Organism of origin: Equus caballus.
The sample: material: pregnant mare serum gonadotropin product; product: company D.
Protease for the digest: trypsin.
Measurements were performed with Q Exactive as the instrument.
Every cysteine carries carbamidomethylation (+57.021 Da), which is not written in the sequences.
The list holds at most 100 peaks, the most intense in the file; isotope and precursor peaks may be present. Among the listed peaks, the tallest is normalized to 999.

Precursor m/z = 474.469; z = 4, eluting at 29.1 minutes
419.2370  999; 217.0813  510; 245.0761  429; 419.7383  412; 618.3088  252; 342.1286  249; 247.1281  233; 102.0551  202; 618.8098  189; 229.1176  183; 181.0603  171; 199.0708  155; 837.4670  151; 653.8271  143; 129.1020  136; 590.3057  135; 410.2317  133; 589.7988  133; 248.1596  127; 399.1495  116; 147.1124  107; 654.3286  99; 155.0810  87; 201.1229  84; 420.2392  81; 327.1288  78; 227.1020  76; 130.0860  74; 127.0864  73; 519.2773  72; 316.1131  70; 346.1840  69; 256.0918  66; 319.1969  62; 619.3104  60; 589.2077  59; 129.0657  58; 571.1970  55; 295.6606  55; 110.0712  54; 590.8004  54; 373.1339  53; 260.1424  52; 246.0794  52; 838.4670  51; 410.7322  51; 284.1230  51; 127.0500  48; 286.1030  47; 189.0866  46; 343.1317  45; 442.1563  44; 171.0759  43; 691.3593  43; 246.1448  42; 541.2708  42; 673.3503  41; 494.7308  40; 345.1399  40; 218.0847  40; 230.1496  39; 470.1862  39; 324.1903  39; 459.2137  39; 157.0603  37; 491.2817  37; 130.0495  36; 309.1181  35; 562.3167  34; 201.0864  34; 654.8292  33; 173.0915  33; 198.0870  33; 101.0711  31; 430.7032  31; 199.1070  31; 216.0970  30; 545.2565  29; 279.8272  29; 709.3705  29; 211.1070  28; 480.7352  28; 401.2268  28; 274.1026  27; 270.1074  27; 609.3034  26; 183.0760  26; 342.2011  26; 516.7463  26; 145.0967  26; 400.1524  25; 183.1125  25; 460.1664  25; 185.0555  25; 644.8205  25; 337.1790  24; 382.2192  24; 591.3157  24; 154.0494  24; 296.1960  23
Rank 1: DEAGSEAGPEDPRGAHATK (firm, 99%)
Modified residues: none
Molecular formula: C76H119N25O32
Theoretical neutral mass: 1893.8453 Da
Matched intensity: 75%
Protein: Fibrinogen alpha chain (FGA, A0A3Q2HTG2)
Observed mass: 1893.847 Da
Termini: one end was not made by the enzyme
Order taken from the database: D1-E2, E10-D11, P12-H16
Peaks accounted for:
101.0711  int. AG-CO
102.0551  imm(E)
110.0712  imm(H)
127.0864  int. GP-CO
129.0657  int. AG
129.1020  y1-H2O+
130.0860  y1-NH3+
145.0967  int. AT-CO
147.1124  y1+
155.0810  int. GP
173.0915  int. AT
183.0760  int. EA-H2O
198.0870  int. AGS-H2O
199.1070  int. PE-CO
201.0864  int. EA
216.0970  int. AGS
217.0813  a2+
218.0847  a2+ M+1
227.1020  int. PE
230.1496  y2-H2O+
245.0761  b2+
246.0794  b2+ M+1
248.1596  y2+
256.0918  int. GSE-H2O
274.1026  int. GSE
279.8272  y8+++
284.1230  int. GPE
316.1131  b3+
319.1969  y3+
342.1286  int. PED
343.1317  int. PED M+1
345.1399  a4+
373.1339  b4+
382.2192  int. PRGA
399.1495  int. GPED
400.1524  int. GPED M+1
410.2317  y8-H2O++
410.7322  y8-H2O++ M+1
419.2370  y8++
419.7383  y8++ M+1
420.2392  y8++ M+2
442.1563  b5-H2O+
460.1664  b5+
519.2773  int. PRGAH
541.2708  y10++
571.1970  b6-H2O+
589.2077  b6+
589.7988  y11++
590.3057  y11++ M+1
609.3034  y12-H2O++
618.3088  y12++
618.8098  y12++ M+1
619.3104  y12++ M+2
644.8205  y13-H2O++
653.8271  y13++
654.3286  y13++ M+1
654.8292  y13++ M+2
837.4670  y8+
838.4670  y8+ M+1